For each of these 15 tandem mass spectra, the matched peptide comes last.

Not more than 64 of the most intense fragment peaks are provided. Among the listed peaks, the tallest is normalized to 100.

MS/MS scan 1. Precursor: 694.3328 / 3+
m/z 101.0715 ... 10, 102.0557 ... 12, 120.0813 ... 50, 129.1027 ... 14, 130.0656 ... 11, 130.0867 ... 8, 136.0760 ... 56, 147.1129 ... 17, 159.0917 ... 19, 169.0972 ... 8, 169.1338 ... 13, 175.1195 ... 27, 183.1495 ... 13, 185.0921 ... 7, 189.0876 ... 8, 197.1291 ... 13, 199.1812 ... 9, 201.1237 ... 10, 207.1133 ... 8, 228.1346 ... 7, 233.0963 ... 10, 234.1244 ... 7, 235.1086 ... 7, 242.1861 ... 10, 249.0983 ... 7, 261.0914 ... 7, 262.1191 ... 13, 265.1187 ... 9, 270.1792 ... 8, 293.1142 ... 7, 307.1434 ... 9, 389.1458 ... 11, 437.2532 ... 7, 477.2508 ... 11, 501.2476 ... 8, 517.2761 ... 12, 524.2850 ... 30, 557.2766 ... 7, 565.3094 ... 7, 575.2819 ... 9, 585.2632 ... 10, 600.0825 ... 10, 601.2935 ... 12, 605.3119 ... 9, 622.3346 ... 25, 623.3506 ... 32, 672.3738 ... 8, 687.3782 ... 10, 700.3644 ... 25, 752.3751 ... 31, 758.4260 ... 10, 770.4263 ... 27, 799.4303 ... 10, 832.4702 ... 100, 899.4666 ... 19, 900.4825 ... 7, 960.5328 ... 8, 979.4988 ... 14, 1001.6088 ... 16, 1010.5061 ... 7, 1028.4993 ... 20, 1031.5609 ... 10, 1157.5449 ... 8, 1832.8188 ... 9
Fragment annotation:
136.0760  imm. Y
120.0813  imm. F
623.3506  y5
524.2850  y4
770.4263  y6
175.1195  y1
1028.4993  y8
899.4666  y7
102.0557  imm. E
575.2819  b6-H2O
1157.5449  y9
189.0876  b2
1010.5061  y8-H2O
437.2532  y3
Best candidate: TSGAYLPAYEEEFVSYVR (99%)
Molecular formula: C96H137N21O31
Protein's organism: Trypanosoma brucei

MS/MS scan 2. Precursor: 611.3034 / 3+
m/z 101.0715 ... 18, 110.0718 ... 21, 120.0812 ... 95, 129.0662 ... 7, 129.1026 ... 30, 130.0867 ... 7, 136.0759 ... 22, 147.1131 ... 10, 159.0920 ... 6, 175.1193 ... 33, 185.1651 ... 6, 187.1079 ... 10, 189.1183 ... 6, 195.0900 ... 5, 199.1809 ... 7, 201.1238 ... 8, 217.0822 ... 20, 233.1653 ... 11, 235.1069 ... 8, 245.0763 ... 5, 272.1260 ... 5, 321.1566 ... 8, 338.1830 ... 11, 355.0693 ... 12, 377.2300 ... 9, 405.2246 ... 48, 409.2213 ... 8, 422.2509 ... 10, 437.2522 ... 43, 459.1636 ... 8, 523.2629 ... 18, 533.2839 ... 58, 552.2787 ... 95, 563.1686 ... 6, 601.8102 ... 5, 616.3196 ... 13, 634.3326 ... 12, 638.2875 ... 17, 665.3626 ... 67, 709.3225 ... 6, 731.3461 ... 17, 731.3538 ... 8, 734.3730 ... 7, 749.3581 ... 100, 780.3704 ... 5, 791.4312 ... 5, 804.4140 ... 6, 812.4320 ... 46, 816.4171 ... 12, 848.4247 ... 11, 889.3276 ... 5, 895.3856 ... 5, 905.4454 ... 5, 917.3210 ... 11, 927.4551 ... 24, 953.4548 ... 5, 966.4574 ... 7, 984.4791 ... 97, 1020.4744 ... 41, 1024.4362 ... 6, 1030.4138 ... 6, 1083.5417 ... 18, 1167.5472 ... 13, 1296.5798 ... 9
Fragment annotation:
749.3581  b7
984.4791  y8
120.0812  imm. F
552.2787  y4
665.3626  y5
533.2839  b5
405.2246  b4
812.4320  y6
437.2522  y3
1020.4744  b10
175.1193  y1
927.4551  y7
136.0759  imm. Y
110.0718  imm. H
217.0822  internal TD
101.0715  imm. Q
1083.5417  y9
731.3461  b7-H2O
1167.5472  b11
616.3196  b6-H2O
634.3326  b6
848.4247  b8
338.1830  y2
377.2300  a4
321.1566  y2-NH3
905.4454  b9
272.1260  internal DVG
195.0900  b2
Best candidate: HGPIQTDVGDFIDVYR (99%)
Molecular formula: C82H122N22O26
Protein's organism: Trypanosoma brucei

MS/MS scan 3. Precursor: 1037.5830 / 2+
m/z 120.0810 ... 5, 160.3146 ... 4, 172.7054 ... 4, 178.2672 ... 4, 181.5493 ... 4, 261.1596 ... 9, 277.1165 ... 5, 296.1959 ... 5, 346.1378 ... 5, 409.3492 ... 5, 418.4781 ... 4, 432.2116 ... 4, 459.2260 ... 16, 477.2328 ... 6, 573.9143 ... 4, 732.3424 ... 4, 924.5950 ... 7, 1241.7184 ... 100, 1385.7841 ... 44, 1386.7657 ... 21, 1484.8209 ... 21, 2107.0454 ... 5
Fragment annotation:
1241.7184  y11
1385.7841  y13
1484.8209  y14
459.2260  b4-H2O
261.1596  b2
924.5950  y8
477.2328  b4
120.0810  imm. F
277.1165  internal FE
Best candidate: IFESIVGSPGYIAPEILLR (90%)
Molecular formula: C98H156N22O27
Protein's organism: Trypanosoma brucei

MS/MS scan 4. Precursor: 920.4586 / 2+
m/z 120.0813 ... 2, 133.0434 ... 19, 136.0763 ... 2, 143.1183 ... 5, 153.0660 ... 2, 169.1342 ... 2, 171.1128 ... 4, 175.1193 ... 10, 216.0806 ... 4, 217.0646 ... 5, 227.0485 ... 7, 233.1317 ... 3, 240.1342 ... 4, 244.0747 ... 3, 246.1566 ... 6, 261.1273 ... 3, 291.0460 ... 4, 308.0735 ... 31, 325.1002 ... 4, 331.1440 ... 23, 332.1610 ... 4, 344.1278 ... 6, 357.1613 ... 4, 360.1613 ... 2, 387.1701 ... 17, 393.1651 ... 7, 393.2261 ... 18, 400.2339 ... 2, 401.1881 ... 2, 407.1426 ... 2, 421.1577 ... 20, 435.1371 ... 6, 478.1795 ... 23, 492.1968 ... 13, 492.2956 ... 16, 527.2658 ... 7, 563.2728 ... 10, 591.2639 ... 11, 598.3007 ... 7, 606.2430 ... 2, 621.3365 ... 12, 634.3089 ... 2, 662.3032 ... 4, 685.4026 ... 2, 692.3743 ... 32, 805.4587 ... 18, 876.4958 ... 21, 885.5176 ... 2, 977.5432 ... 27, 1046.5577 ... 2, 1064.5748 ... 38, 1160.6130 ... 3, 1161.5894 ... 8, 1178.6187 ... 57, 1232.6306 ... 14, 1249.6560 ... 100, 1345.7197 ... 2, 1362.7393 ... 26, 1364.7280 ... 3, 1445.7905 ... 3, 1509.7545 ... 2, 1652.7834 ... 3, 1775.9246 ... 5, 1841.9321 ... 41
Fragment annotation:
1249.6560  y12
1178.6187  y11
1064.5748  y10
692.3743  y6
308.0735  internal C(cam)M(ox)
977.5432  y9
1362.7393  y13
331.1440  b3
478.1795  b4
876.4958  y8
421.1577  internal C(cam)M(ox)I
133.0434  imm. C(cam)
393.2261  y3
805.4587  y7
492.2956  y4
1232.6306  y12-NH3
492.1968  internal C(cam)M(ox)IA
621.3365  y5
591.2639  b5
175.1193  y1
563.2728  a5
1161.5894  y11-NH3
527.2658  b5-CH4SO
598.3007  b6-CH4SO
246.1566  y2
143.1183  a2
662.3032  b6
171.1128  b2
233.1317  internal M(ox)I-CO
261.1273  internal M(ox)I
1160.6130  y11-H2O
1652.7834  y15-NH3
1345.7197  y13-NH3
407.1426  internal VC(cam)M(ox)
634.3089  a6
1046.5577  y10-H2O
120.0813  imm. F
Best candidate: AVC(cam)M(ox)IANSTAIAEVFAR (99%)
Molecular formula: C78H130N22O25S2
Protein's organism: Trypanosoma brucei

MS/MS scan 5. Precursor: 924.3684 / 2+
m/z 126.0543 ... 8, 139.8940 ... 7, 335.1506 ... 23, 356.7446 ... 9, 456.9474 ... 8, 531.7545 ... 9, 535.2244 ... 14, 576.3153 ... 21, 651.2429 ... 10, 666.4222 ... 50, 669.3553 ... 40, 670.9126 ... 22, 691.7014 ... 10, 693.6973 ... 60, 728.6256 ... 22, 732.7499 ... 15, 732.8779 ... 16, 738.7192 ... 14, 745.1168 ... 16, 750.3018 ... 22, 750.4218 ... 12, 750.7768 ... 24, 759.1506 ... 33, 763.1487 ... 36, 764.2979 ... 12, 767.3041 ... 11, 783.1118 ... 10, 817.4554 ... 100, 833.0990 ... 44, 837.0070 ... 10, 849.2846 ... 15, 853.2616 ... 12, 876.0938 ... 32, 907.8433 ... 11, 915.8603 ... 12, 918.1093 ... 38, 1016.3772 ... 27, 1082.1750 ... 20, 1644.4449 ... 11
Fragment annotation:
1016.3772  y8
335.1506  y2
535.2244  y4
764.2979  y6
915.8603  prec-NH3^2+
767.3041  y13^2+
Best candidate: QADAANNFHDNDAEC(cam)R (90%)
Molecular formula: C72H106N26O30S
Protein's organism: Trypanosoma brucei

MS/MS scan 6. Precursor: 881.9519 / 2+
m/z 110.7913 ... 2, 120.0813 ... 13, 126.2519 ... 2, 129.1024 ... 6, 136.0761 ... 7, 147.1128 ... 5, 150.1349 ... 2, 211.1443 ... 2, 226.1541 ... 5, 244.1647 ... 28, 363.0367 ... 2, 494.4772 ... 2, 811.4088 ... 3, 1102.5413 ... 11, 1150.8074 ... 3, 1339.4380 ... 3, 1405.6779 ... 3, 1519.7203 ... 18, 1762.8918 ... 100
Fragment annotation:
1762.8918  prec
244.1647  y2
1519.7203  b13
120.0813  imm. F
1102.5413  b9
129.1024  y1-H2O
226.1541  y2-H2O
147.1128  y1
1405.6779  b12
811.4088  y14^2+
Best candidate: (ac)-VSC(cam)FVRPVDVFGNPK (90%)
Molecular formula: C80H123N21O22S
Protein's organism: Trypanosoma brucei

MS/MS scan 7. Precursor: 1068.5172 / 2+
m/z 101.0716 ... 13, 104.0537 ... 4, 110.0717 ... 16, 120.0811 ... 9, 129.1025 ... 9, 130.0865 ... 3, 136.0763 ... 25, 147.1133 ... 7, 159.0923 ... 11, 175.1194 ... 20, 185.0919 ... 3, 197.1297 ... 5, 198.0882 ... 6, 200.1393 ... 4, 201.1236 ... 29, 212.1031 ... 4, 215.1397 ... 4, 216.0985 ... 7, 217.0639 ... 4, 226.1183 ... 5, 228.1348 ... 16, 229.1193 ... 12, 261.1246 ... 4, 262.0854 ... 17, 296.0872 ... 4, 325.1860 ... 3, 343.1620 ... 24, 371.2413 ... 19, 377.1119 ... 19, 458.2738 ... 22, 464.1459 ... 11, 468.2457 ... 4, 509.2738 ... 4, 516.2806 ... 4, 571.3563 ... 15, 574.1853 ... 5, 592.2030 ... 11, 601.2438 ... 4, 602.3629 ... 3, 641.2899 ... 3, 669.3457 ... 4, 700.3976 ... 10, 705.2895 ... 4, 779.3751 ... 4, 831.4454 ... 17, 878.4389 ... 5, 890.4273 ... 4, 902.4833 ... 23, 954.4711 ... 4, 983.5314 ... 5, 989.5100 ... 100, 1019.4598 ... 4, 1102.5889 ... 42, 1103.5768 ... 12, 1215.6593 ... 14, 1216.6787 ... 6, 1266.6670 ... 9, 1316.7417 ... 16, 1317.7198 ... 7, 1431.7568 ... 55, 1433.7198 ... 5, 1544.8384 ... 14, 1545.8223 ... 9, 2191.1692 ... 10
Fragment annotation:
989.5100  y9
1431.7568  y13
1102.5889  y10
201.1236  internal IS
902.4833  y8
458.2738  y4
175.1194  y1
377.1119  b3
371.2413  y3
831.4454  y7
262.0854  b2
1316.7417  y12
571.3563  y5
1544.8384  y14
101.0716  imm. Q
229.1193  internal LD
464.1459  b4
592.2030  b5
700.3976  y6
216.0985  internal SQ
198.0882  b2-CH4SO
197.1297  internal PV
574.1853  b5-H2O
215.1397  internal TL
705.2895  b6
104.0537  imm. M
185.0919  internal SP
641.2899  b6-CH4SO
Best candidate: M(ox)NDSQLDTLISAMELSPVR (99%)
Molecular formula: C88H150N24O33S2
Protein's organism: Trypanosoma brucei

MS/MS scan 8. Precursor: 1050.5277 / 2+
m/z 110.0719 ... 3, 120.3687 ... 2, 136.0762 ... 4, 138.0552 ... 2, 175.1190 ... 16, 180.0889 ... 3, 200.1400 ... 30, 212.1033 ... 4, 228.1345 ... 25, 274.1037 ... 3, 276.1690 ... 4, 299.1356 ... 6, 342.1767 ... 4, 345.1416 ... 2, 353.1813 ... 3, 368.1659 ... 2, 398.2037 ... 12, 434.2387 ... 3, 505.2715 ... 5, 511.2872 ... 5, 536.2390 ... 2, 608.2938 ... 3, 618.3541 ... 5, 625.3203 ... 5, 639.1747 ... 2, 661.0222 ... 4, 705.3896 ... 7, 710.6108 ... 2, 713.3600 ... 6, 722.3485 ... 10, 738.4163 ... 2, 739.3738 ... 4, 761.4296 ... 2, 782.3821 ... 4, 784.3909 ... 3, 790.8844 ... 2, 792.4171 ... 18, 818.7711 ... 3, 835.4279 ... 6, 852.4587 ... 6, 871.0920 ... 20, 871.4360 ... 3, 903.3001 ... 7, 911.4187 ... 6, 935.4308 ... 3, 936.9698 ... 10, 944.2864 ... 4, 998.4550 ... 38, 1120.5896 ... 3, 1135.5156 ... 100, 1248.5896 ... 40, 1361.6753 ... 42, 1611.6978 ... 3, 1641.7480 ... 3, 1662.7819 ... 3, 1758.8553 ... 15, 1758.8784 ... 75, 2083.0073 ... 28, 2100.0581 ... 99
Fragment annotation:
1135.5156  y11
2100.0581  prec
1758.8784  y17
1361.6753  y13
1248.5896  y12
998.4550  y10
200.1400  a2
228.1345  b2
175.1190  y1
398.2037  internal PSNV
722.3485  b7-NH3
936.9698  y18^2+
852.4587  b8
835.4279  b8-NH3
299.1356  internal NPS
911.4187  y9
511.2872  internal PSNVL
782.3821  y8
212.1033  internal NP
342.1767  b3
739.3738  b7
136.0762  imm. Y
871.4360  y17-NH3^2+
110.0719  imm. H
345.1416  internal ESAG
Best candidate: NINPSNVLIHSESAGASAYR (90%)
Molecular formula: C89H142N28O31
Protein's organism: Trypanosoma brucei

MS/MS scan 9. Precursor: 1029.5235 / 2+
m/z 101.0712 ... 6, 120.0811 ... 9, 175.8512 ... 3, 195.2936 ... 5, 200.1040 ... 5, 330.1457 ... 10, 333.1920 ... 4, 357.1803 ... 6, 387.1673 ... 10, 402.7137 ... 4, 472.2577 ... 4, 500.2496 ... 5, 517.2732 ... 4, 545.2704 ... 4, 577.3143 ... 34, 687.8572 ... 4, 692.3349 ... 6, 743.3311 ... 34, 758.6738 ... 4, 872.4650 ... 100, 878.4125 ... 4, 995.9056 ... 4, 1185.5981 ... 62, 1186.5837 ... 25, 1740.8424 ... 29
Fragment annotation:
872.4650  y7
1185.5981  y10
577.3143  y4
743.3311  b7-NH3
1186.5837  b11
330.1457  b3-NH3
387.1673  b4-NH3
120.0811  imm. F
101.0712  a1
357.1803  internal INE
500.2496  b5-NH3
200.1040  b2
517.2732  b5
333.1920  y2
Best candidate: QAFGINELPSEPPTPFWK (90%)
Molecular formula: C98H140N22O27
Protein's organism: Trypanosoma brucei

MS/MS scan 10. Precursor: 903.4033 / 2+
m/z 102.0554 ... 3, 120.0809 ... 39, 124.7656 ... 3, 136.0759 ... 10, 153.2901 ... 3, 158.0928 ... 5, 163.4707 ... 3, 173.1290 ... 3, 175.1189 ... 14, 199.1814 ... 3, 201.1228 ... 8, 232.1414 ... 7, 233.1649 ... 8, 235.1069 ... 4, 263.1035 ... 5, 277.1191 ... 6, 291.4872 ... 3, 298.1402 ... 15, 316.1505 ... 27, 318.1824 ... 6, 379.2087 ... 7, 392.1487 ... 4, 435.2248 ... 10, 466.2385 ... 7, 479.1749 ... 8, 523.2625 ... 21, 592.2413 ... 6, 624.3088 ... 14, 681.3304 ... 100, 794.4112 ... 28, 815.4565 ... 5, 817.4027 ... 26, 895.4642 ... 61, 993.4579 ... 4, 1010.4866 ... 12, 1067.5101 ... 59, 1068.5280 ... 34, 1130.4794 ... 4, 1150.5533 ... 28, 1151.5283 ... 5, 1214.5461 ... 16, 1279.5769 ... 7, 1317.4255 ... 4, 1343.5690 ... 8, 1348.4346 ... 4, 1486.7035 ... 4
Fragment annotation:
681.3304  y7
895.4642  y9
1067.5101  y11
120.0809  imm. F
794.4112  y8
1150.5533  y12-CH4SO
316.1505  b3
523.2625  y5
1214.5461  y12
298.1402  b3-H2O
624.3088  y6
175.1189  y1
1010.4866  y10
479.1749  internal SDFE
201.1228  b2
379.2087  y3
232.1414  y2
466.2385  y4
277.1191  internal FE
158.0928  y1-NH3
263.1035  internal DF
235.1069  internal SF
993.4579  y10-NH3
173.1290  a2
102.0554  imm. E
Best candidate: LSDFEM(ox)GDTLGTGSFGR (99%)
Molecular formula: C76H116N20O29S

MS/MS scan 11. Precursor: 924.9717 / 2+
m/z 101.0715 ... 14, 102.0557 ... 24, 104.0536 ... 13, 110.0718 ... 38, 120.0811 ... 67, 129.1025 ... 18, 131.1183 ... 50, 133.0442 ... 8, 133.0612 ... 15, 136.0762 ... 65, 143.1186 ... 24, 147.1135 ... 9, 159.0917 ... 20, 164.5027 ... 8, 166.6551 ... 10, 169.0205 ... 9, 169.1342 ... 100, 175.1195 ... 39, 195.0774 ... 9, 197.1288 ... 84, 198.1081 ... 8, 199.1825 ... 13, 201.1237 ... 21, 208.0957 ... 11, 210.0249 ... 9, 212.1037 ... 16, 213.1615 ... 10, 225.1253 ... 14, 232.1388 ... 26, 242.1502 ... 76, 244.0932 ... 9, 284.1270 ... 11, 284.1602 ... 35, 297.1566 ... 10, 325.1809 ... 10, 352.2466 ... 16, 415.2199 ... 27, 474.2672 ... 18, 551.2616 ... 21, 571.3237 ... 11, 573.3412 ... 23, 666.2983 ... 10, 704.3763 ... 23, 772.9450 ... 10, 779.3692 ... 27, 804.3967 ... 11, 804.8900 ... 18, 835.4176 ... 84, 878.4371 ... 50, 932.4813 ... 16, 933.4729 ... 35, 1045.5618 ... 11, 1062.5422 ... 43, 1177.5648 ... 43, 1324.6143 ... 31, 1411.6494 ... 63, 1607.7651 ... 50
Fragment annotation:
169.1342  internal PV-CO
197.1288  internal PV
835.4176  y7
242.1502  b2
120.0811  imm. F
1411.6494  y12
1607.7651  y14
1062.5422  y9
1177.5648  y10
175.1195  y1
284.1602  internal PVS
1324.6143  y11
232.1388  y2
102.0557  imm. E
704.3763  y6
573.3412  y5
474.2672  y4
225.1253  b2-NH3
101.0715  imm. Q
104.0536  imm. M
804.3967  y14^2+
213.1615  internal VL
244.0932  internal DQ
Best candidate: LQPVSFDQVMMVLEGR (99%)
Molecular formula: C81H133N21O24S2
Protein's organism: Trypanosoma brucei

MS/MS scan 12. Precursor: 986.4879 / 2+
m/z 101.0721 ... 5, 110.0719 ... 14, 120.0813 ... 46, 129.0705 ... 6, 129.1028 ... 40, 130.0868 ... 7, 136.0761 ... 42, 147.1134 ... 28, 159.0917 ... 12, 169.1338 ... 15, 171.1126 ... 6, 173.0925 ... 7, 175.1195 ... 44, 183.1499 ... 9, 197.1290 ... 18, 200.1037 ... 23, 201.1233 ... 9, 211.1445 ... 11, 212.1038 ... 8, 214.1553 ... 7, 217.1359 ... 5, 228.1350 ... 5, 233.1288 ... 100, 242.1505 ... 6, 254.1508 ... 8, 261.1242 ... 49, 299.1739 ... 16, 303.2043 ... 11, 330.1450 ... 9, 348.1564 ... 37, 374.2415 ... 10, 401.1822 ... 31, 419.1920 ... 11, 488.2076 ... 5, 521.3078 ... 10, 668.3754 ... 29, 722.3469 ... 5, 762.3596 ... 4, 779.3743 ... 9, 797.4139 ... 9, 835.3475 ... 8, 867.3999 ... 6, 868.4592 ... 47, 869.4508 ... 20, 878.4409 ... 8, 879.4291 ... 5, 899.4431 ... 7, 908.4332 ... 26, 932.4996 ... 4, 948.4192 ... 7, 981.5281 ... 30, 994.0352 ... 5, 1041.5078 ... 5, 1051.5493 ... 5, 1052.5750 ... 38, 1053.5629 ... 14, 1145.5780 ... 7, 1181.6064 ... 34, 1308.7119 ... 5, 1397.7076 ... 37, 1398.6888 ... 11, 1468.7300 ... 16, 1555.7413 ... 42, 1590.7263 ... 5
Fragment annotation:
233.1288  internal PY-CO
261.1242  internal PY
868.4592  y8
120.0813  imm. F
1555.7413  y15
136.0761  imm. Y
129.1028  a2
1052.5750  y10
348.1564  internal PYS
1397.7076  y13
1181.6064  y11
981.5281  y9
668.3754  y6
147.1134  y1
908.4332  y17^2+
197.1290  internal VP
1468.7300  y14
169.1338  internal VP-CO
303.2043  y3
419.1920  internal PYSA
521.3078  y5
374.2415  y4
797.4139  y7
330.1450  internal PYS-H2O
254.1508  b3
899.4431  y17-H2O^2+
130.0868  y1-NH3
228.1350  internal AGV
Best candidate: GVPYSASEEAIAEFFAGVK (99%)
Molecular formula: C91H134N20O29
Protein's organism: Trypanosoma brucei

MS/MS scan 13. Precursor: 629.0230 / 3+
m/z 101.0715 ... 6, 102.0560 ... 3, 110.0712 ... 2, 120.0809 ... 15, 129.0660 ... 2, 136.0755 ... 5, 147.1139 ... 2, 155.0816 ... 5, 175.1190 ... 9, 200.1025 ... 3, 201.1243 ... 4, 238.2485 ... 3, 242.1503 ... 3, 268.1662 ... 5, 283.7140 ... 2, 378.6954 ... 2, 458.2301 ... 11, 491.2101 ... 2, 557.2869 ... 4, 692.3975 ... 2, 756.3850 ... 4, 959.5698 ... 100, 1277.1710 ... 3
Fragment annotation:
959.5698  y8
458.2301  b4
175.1190  y1
101.0715  imm. Q
155.0816  internal PG
136.0755  imm. Y
268.1662  internal AVP
756.3850  b7
201.1243  internal TV
557.2869  b5
242.1503  b2
200.1025  internal AQ
692.3975  y5
Best candidate: IQDTVAQAVPGLLQYIR (90%)
Molecular formula: C85H141N23O25
Protein's organism: Trypanosoma brucei

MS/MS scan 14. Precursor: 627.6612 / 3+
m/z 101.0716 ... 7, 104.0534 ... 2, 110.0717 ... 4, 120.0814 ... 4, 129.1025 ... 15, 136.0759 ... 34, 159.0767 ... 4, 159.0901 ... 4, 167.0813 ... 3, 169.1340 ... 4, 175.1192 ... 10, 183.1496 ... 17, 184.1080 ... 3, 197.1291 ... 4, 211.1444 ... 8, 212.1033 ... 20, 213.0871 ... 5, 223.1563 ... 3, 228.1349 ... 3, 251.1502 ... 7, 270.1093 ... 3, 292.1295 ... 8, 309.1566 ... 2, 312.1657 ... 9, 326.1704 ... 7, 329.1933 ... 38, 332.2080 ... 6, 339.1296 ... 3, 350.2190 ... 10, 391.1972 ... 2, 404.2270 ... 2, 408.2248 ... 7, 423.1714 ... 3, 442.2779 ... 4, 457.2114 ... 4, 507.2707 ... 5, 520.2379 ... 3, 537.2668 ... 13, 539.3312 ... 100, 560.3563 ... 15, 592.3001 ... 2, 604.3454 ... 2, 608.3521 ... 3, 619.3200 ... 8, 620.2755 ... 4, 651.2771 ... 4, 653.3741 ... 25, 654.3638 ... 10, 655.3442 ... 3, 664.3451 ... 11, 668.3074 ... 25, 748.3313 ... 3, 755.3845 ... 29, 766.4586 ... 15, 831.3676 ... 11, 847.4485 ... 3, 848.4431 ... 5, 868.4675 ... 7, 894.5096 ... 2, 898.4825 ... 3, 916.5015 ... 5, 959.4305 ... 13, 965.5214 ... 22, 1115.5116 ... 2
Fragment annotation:
539.3312  y5
329.1933  y3
136.0759  imm. Y
668.3074  internal PNPVEM
653.3741  y6
212.1033  internal PN
183.1496  internal PI-CO
129.1025  a2
766.4586  y7
537.2668  internal PNPVE
175.1192  y1
312.1657  y3-NH3
292.1295  internal YQ
211.1444  internal PI
101.0716  imm. Q
326.1704  internal PVE
408.2248  internal VPNP
457.2114  internal PVEM
197.1291  internal VP
442.2779  y4
169.1340  internal VP-CO
620.2755  internal PVEMY
748.3313  internal PVEMYQ
184.1080  internal PN-CO
228.1349  internal LN
423.1714  internal MYQ
894.5096  y8
104.0534  imm. M
309.1566  internal PNP
1115.5116  b10
Best candidate: GVPNPVEMYQLNPIPGR (90%)
Molecular formula: C84H133N23O24S

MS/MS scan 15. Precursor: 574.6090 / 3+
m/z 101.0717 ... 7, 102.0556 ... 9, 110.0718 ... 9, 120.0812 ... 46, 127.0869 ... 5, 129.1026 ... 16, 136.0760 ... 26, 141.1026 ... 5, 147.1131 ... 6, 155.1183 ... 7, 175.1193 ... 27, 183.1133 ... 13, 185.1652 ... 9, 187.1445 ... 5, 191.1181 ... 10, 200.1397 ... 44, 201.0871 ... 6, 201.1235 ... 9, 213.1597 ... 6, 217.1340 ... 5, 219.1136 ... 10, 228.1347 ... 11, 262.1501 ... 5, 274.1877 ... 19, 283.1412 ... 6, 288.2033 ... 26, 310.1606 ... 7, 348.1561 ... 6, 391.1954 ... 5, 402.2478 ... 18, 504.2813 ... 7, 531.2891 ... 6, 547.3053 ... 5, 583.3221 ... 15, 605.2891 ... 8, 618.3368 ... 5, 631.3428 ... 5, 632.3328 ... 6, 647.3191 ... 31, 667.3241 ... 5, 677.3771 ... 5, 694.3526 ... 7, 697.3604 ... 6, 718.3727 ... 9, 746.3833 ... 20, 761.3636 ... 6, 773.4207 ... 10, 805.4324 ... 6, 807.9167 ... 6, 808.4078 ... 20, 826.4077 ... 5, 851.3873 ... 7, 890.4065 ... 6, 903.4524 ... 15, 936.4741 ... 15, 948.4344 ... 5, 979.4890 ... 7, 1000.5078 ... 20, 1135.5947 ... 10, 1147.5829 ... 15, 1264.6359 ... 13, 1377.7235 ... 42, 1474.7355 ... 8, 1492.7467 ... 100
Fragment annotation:
120.0812  imm. F
647.3191  y5
175.1193  y1
583.3221  y5-CH4SO
191.1181  a2
219.1136  b2
102.0556  imm. E
697.3604  y6-CH4SO
348.1561  b3
761.3636  y6
890.4065  y7
826.4077  y7-CH4SO
Best candidate: FAEVGNITENPEVM(ox)R (90%)
Molecular formula: C73H116N20O26S
Protein's organism: Trypanosoma brucei

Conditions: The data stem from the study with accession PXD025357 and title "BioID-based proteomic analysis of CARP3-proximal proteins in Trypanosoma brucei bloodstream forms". The origin of the sample is Trypanosoma brucei. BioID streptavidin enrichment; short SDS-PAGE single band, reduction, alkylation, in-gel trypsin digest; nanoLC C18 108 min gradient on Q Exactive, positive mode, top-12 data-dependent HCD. The peptides result from digestion with trypsin. Spectra from Q Exactive. Note that fragments of known charge are reported as if singly charged.